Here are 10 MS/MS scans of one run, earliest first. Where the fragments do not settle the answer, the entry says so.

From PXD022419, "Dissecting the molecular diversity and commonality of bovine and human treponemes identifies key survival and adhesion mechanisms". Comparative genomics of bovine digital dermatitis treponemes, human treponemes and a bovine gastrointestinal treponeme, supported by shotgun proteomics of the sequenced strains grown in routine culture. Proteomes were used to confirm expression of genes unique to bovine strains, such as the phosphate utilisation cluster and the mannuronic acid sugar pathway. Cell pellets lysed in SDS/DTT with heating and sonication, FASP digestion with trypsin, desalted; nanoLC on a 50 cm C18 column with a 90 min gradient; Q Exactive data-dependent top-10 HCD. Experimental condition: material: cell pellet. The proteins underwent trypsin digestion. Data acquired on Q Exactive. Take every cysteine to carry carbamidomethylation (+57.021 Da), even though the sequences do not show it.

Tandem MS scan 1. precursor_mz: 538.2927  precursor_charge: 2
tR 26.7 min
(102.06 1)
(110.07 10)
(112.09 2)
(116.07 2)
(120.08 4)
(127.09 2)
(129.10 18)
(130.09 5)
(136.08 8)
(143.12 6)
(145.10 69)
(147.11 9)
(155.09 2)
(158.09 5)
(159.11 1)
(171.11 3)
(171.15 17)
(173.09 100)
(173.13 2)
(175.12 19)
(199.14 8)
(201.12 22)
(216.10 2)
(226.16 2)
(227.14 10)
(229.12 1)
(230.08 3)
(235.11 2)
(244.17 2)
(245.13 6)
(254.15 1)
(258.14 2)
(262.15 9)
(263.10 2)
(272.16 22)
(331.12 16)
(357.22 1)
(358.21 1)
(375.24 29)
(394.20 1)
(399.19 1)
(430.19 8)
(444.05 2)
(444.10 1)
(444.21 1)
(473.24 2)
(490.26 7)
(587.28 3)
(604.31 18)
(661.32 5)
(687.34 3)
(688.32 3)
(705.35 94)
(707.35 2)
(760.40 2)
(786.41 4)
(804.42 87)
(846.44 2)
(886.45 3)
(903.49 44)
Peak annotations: 112.09 is immonium R-NH3 | 143.12 is internal-AV-CO | 145.10 is a2 | 158.09 is y1-NH3 | 171.11 is internal-AV | 171.15 is internal-VV-CO | 173.09 is b2 | 173.13 is internal-VT-CO | 175.12 is y1 | 199.14 is internal-VV | 201.12 is internal-VT | 216.10 is internal-TN | 229.12 is internal-DI | 230.08 is internal-ND | 244.17 is a3 | 245.13 is y2-NH3 | 254.15 is b3-H2O | 262.15 is y2 | 272.16 is b3 | 331.12 is internal-TND | 357.22 is y3-H2O | 358.21 is y3-NH3 | 375.24 is y3 | 394.20 is y7-NH3^2 | 430.19 is internal-VTND | 444.21 is internal-TNDI | 473.24 is y4-NH3 | 490.26 is y4 | 587.28 is y5-NH3 | 604.31 is y5 | 687.34 is y6-H2O | 688.32 is y6-NH3 | 705.35 is y6 | 786.41 is y7-H2O | 804.42 is y7 | 903.49 is y8
Sequences that fit: {"TAVVTNDISR": "99%"}
Order not fixed by the main ion series: T1-A2

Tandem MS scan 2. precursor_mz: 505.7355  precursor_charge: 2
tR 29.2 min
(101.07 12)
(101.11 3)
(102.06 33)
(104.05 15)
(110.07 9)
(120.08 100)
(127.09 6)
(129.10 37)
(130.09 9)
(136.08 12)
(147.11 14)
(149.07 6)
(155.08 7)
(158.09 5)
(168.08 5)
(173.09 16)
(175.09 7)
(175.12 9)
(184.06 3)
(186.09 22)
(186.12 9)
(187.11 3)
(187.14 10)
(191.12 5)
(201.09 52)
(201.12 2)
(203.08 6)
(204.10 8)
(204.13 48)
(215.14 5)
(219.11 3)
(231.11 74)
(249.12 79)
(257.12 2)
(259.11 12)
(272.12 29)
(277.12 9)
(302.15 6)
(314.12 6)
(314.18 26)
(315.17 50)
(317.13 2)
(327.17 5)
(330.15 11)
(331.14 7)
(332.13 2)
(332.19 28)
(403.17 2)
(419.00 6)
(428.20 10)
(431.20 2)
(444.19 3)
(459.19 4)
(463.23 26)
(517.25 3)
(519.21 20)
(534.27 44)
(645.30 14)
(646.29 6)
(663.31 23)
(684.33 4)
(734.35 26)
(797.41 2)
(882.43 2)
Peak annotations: 101.11 is immonium K | 102.06 is a1 | 104.05 is immonium M | 120.08 is immonium F | 129.10 is y1-H2O | 130.09 is y1-NH3 | 147.11 is y1 | 173.09 is internal-AE-CO | 175.09 is internal-AM-CO | 186.12 is y2-H2O | 187.11 is y2-NH3 | 191.12 is internal-FA-CO | 201.09 is internal-AE | 203.08 is internal-AM | 204.13 is y2 | 219.11 is internal-FA | 249.12 is a2 | 259.11 is b2-H2O | 272.12 is internal-AEA | 277.12 is b2 | 314.12 is internal-EAM-H2O | 314.18 is y3-H2O | 315.17 is y3-NH3 | 317.13 is internal-MQG | 330.15 is b3-H2O | 331.14 is internal-AMQ | 332.13 is internal-EAM | 332.19 is y3 | 403.17 is internal-AEAM | 459.19 is b4-H2O | 463.23 is y4 | 517.25 is y5-NH3 | 534.27 is y5 | 645.30 is y6-H2O | 646.29 is y6-NH3 | 663.31 is y6 | 734.35 is y7
Sequences that fit: {"EFAEAMQGK": "99%"}
Order not fixed by the main ion series: E1-F2

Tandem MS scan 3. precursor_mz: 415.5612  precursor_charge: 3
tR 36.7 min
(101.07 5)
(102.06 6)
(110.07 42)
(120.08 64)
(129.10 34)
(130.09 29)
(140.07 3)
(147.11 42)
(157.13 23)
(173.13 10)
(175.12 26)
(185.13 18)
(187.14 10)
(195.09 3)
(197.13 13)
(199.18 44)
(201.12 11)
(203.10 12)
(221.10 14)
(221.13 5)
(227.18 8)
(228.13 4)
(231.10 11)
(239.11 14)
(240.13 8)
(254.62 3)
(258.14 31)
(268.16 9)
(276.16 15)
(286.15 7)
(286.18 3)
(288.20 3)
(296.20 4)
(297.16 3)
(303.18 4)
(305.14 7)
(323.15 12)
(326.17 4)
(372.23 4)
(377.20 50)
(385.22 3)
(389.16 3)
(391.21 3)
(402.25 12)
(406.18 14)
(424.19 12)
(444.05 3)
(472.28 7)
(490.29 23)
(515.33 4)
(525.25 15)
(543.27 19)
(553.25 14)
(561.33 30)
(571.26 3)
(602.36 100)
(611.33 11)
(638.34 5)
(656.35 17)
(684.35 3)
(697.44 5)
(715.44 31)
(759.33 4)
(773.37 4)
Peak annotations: 101.07 is immonium Q | 102.06 is immonium E | 110.07 is immonium H | 120.08 is immonium F | 129.10 is y1-H2O | 130.09 is y1-NH3 | 147.11 is y1 | 157.13 is internal-LA-CO | 185.13 is internal-LA | 203.10 is internal-TE-CO | 221.10 is internal-HT-H2O | 231.10 is internal-TE | 239.11 is internal-HT | 258.14 is y2-H2O | 268.16 is internal-ALT-H2O | 276.16 is y2 | 286.18 is internal-ALT | 305.14 is b3-H2O | 323.15 is b3 | 377.20 is y3 | 406.18 is b4-H2O | 424.19 is b4 | 472.28 is y4-H2O | 490.29 is y4 | 543.27 is a5 | 553.25 is b5-H2O | 561.33 is y5 | 571.26 is b5 | 656.35 is a6 | 684.35 is b6
Sequences that fit: {"GQHTFLALTEK": "99%"}
Order not fixed by the main ion series: G1-H3

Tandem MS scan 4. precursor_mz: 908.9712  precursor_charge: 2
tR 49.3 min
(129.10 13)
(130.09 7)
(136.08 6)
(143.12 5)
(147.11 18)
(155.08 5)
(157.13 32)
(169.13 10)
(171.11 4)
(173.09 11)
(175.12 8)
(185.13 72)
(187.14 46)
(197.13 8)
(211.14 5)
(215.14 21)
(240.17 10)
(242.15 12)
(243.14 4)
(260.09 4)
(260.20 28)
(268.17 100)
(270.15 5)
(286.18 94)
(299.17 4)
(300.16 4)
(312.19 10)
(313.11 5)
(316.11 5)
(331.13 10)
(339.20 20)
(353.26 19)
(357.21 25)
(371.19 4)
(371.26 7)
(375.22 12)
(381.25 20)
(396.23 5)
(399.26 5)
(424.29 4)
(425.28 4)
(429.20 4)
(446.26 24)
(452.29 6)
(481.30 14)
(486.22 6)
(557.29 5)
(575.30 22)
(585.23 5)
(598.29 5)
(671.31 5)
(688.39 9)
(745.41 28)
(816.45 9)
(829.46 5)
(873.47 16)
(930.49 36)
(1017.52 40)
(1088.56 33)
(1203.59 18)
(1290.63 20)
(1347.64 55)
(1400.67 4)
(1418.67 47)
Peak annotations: 129.10 is y1-H2O | 130.09 is y1-NH3 | 143.12 is internal-GL-CO | 147.11 is y1 | 155.08 is internal-AT-H2O | 157.13 is a2 | 171.11 is internal-GL | 173.09 is internal-AT | 185.13 is b2 | 187.14 is internal-TI-CO | 197.13 is internal-TI-H2O | 215.14 is internal-TI | 242.15 is internal-IAG | 243.14 is internal-LE | 260.09 is internal-GSD | 260.20 is y2 | 268.17 is b3-H2O | 286.18 is b3 | 299.17 is internal-GAGL | 300.16 is internal-GLE | 316.11 is internal-EAD | 331.13 is internal-AGSD | 357.21 is y3-H2O | 371.19 is internal-AGLE | 371.26 is a4 | 375.22 is y3 | 381.25 is b4-H2O | 399.26 is b4 | 429.20 is internal-LEAD | 446.26 is y4 | 452.29 is b5-H2O | 557.29 is y5-H2O | 575.30 is y5 | 688.39 is y6 | 745.41 is y7 | 816.45 is y8 | 873.47 is y9 | 930.49 is y10 | 1017.52 is y11 | 1088.56 is y12 | 1203.59 is y13 | 1290.63 is y14 | 1347.64 is y15 | 1400.67 is y16-H2O | 1418.67 is y16
Sequences that fit: {"LATIAGSDASGGAGLEADLK": "99%"}
Order not fixed by the main ion series: L1-A2

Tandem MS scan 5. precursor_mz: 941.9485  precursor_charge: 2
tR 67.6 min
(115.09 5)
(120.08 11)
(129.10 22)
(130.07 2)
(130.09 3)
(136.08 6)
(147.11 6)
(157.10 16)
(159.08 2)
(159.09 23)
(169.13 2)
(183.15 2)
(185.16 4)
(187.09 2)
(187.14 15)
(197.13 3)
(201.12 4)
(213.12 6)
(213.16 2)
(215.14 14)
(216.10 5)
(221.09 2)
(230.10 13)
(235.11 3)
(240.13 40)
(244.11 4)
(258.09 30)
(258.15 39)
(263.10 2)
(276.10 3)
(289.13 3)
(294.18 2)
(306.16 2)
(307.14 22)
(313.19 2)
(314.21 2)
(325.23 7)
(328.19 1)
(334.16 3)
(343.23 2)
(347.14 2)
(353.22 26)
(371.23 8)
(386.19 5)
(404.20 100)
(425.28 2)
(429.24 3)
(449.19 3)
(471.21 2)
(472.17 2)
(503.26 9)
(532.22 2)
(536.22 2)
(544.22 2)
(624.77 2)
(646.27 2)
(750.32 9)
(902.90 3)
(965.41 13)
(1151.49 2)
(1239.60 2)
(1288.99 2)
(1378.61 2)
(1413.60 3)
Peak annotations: 120.08 is immonium F | 129.10 is a2 | 130.09 is y1-NH3 | 147.11 is y1 | 157.10 is b2 | 159.09 is immonium W | 169.13 is internal-VP-CO | 185.16 is internal-LV-CO | 187.14 is internal-TL-CO | 197.13 is internal-VP | 201.12 is internal-VT | 213.16 is internal-LV | 215.14 is internal-TL | 216.10 is internal-SQ | 230.10 is internal-PC-CO | 235.11 is internal-DF-CO | 240.13 is b3-H2O | 258.09 is internal-PC | 258.15 is b3 | 263.10 is internal-DF | 289.13 is y2-H2O | 306.16 is internal-FW-CO | 307.14 is y2 | 314.21 is internal-VTL | 328.19 is internal-LVD | 334.16 is internal-FW | 343.23 is a4 | 347.14 is internal-SCV | 353.22 is b4-H2O | 371.23 is b4 | 386.19 is y3-H2O | 404.20 is y3 | 429.24 is internal-TLVD | 449.19 is internal-DFW | 503.26 is y4 | 536.22 is internal-DFWS | 646.27 is y5-NH3 | 750.32 is y6 | 965.41 is y8 | 1151.49 is y9 | 1413.60 is y11
Sequences that fit: {"GVTLVDFWSQSCVPCK": "99%"}
Order not fixed by the main ion series: G1-V2, D6-F7, S9-Q10, S11-C12

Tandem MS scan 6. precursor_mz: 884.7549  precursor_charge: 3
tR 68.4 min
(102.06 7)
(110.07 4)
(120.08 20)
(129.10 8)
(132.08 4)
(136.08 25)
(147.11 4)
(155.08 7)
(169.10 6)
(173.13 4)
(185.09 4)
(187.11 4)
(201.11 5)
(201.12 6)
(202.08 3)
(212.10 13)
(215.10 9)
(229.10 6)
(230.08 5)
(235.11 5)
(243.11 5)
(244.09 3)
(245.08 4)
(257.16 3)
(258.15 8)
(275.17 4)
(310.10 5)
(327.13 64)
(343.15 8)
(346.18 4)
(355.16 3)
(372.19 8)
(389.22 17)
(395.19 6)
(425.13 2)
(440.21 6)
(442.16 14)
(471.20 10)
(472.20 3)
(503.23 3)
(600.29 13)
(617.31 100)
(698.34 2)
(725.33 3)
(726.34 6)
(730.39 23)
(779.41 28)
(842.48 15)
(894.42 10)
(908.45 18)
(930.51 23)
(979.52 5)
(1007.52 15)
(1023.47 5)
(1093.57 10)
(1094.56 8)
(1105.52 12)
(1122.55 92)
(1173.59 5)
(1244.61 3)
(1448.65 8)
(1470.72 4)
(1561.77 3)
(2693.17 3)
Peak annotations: 102.06 is immonium E | 120.08 is immonium F | 129.10 is y1-H2O | 147.11 is y1 | 201.12 is y2-NH3 | 235.11 is a2 | 842.48 is y8
Sequences that fit: {"DFGLEQNSVEDVFSGGEPSAQQLAK": "60%"}
Probable second peptide in the scan: VDEPREPALDPNDLYSILPMNQK [z=3] - 215.10 is b2 | 275.17 is y2 | 389.22 is y3 | 617.31 is y5 | 726.34 is b6 | 730.39 is y6 | 930.51 is y8 | 1007.52 is b9 | 1093.57 is y9 | 1122.55 is b10

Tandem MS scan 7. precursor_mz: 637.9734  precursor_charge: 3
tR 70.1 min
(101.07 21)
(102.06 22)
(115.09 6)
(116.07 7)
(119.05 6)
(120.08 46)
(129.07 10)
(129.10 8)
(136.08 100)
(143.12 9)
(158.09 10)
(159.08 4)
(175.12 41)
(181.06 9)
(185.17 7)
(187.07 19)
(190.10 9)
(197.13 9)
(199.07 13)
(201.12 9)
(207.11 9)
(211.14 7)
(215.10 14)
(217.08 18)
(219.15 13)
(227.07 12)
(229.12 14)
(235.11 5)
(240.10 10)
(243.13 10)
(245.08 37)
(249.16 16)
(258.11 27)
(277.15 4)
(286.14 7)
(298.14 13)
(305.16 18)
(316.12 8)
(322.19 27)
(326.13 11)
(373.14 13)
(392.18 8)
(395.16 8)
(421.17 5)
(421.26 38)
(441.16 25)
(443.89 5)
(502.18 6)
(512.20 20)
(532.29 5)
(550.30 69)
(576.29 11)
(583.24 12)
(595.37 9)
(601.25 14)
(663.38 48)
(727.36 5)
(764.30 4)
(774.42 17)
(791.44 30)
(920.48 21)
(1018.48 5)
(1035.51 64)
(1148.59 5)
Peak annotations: 101.07 is immonium Q | 102.06 is a1 | 120.08 is immonium F | 136.08 is immonium Y | 158.09 is y1-NH3 | 159.08 is internal-DA-CO | 175.12 is y1 | 187.07 is internal-DA | 201.12 is internal-ID-CO | 207.11 is internal-AY-CO | 215.10 is internal-DV | 217.08 is a2 | 227.07 is b2-H2O | 229.12 is internal-ID | 235.11 is internal-AY | 240.10 is internal-EQ-H2O | 243.13 is internal-LE | 245.08 is b2 | 249.16 is internal-YI-CO | 258.11 is internal-EQ | 277.15 is internal-YI | 286.14 is internal-VDA | 305.16 is y2-NH3 | 322.19 is y2 | 326.13 is b3-H2O | 373.14 is internal-DEQ | 392.18 is internal-YID | 421.17 is internal-DAAY | 421.26 is y3 | 441.16 is b4-H2O | 512.20 is b5-H2O | 532.29 is y4-H2O | 550.30 is y4 | 583.24 is b6-H2O | 601.25 is b6 | 663.38 is y5 | 774.42 is y6-NH3 | 791.44 is y6 | 920.48 is y7 | 1018.48 is y8-NH3 | 1035.51 is y8 | 1148.59 is y9
Sequences that fit: {"EDVDAAYIDEQLEVFR": "99%"}
Order not fixed by the main ion series: E1-D2, V3-A6

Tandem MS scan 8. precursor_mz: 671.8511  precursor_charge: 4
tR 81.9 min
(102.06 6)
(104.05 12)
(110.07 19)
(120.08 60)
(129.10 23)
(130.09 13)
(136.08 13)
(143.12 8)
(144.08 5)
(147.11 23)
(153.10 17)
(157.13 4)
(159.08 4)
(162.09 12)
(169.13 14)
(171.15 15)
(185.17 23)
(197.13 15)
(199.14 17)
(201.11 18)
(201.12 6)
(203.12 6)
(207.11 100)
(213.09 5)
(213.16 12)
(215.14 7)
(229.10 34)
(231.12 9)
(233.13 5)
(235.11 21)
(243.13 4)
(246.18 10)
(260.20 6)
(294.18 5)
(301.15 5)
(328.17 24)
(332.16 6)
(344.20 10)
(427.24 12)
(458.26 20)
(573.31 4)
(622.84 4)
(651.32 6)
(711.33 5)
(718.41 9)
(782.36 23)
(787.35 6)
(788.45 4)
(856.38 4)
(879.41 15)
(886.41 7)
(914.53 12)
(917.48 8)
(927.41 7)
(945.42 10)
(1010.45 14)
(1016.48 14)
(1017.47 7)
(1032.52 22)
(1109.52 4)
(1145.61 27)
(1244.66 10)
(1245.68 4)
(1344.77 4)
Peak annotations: 102.06 is immonium E | 110.07 is immonium H | 120.08 is immonium F | 129.10 is y1-H2O | 130.09 is y1-NH3 | 136.08 is immonium Y | 147.11 is y1 | 185.17 is a2 | 213.16 is b2 | 294.18 is y2 | 332.16 is internal-PYA | 1016.48 is y8
Sequences that fit: {"VLEIEENNPYALIGLGHLHYDFK": "60%"}
Probable second peptide in the scan: SFMGAHGVSAAPMVVVLDEDGKDLLK [z=4] - 235.11 is b2 | 260.20 is y2 | 787.35 is b8 | 788.45 is y7 | 945.42 is b10 | 1032.52 is y9 | 1145.61 is y10

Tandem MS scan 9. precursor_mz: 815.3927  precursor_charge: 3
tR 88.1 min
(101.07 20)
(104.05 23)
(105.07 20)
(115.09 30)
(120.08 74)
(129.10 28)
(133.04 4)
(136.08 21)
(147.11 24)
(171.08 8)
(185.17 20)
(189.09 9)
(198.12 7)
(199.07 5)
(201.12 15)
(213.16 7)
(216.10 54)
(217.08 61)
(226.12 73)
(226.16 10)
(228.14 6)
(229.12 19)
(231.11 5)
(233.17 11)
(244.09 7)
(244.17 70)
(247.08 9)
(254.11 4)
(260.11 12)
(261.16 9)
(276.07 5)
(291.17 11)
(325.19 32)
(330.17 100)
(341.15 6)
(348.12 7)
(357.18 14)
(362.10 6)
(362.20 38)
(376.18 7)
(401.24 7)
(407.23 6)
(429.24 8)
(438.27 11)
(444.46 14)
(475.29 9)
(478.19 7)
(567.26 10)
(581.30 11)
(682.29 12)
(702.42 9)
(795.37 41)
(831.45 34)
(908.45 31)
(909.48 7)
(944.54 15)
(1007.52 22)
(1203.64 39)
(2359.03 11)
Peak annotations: 101.07 is immonium Q | 104.05 is immonium M | 120.08 is immonium F | 129.10 is y1-H2O | 133.04 is immonium C(cam) | 136.08 is immonium Y | 147.11 is y1 | 199.07 is b2-NH3 | 216.10 is b2 | 226.16 is y2-H2O | 244.17 is y2 | 325.19 is internal-PQV | 341.15 is internal-DPQ | 362.10 is internal-DMD | 376.18 is internal-DLF | 407.23 is y3 | 438.27 is internal-PQVI | 478.19 is b4 | 567.26 is y4 | 682.29 is y5 | 795.37 is y6 | 908.45 is y7 | 1007.52 is y8
Sequences that fit: {"SQFDMDLFLDPQVIIDCYPK": "99%"}
Order not fixed by the main ion series: S1-Q2, F3-D4, M5-Q12

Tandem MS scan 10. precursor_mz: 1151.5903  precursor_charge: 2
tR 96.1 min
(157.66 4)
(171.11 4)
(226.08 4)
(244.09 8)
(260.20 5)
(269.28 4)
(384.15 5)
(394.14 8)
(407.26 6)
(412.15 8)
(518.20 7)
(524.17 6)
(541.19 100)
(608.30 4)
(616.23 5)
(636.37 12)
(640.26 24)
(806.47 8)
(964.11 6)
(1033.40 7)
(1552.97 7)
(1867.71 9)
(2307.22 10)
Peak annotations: 171.11 is internal-IG | 226.08 is internal-EN-H2O | 244.09 is internal-EN | 260.20 is y2 | 384.15 is a4 | 394.14 is b4-H2O | 407.26 is y3 | 412.15 is b4 | 524.17 is b5-NH3 | 541.19 is b5 | 636.37 is y5 | 640.26 is b6 | 806.47 is y7
Sequences that fit: {"[Gln->pyro-Glu]-QGENEVLIDCELIGITQFIK": "90%"}
Order not fixed by the main ion series: Q1-N4, L7-I13, G14-I15, T16-Q17, I19-K20